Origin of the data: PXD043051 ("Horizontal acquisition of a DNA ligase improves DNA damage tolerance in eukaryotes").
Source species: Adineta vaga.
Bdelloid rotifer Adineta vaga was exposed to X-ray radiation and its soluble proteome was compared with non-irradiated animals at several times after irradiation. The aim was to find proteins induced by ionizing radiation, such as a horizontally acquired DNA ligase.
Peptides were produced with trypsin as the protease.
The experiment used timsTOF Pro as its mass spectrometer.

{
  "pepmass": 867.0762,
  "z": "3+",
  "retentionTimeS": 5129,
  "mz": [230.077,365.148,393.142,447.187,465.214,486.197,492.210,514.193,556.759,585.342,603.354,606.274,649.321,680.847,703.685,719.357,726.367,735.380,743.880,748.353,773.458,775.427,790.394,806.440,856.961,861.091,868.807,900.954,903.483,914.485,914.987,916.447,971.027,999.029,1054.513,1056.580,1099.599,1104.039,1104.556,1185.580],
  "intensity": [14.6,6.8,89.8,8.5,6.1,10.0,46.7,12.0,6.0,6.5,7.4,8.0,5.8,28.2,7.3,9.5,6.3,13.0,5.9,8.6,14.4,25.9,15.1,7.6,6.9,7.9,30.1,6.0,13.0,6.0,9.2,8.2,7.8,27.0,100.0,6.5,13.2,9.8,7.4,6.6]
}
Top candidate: DNYVPEVSALEPQTMIAIDQDTK + a sodium ion in place of a proton (+21.982 Da) (site open)
Confidence: 0.40
Also possible: another sequence or form (0.60)
Precursor neutral mass: 2598.207 Da
Interpreted peaks:
- y5, 606.274
- y6, 719.357
- y7, 790.394
- y8, 903.483
- y12++, 680.847
- y19++, 1054.513
- y20++, 1104.039
- y21++, 1185.580
- b2, 230.077
- b3, 393.142
- b4, 492.210
- a3, 365.148